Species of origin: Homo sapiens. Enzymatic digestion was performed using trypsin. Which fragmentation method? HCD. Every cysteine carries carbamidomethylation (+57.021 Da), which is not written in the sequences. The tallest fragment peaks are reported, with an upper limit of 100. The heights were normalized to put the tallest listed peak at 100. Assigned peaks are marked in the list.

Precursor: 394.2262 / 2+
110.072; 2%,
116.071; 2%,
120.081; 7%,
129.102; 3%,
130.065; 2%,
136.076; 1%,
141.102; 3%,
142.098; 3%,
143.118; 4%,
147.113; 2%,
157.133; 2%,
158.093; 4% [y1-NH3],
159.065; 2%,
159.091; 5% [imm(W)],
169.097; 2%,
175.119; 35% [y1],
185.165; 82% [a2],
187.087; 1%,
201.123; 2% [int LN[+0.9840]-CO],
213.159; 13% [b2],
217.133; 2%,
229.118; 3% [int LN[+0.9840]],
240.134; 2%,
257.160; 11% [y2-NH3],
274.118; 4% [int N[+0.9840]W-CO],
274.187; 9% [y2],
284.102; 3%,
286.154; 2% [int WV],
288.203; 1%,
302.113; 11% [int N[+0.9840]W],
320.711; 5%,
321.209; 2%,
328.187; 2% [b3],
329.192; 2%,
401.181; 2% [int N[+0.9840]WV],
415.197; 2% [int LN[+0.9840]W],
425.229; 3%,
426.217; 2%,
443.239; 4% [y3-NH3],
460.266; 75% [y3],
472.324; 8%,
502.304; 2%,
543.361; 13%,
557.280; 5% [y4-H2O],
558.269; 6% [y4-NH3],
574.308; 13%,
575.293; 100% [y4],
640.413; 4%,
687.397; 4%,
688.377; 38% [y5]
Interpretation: VLN[+0.9840]WVR
ID confidence: 99%
Modified residues: deamidation on N3
Calculated monoisotopic mass: 786.4388 Da
Intensity explained: 80%
Bonds covered: 5 of 5
Neutral mass: 786.438 Da
Order not fixed by the main ion series: none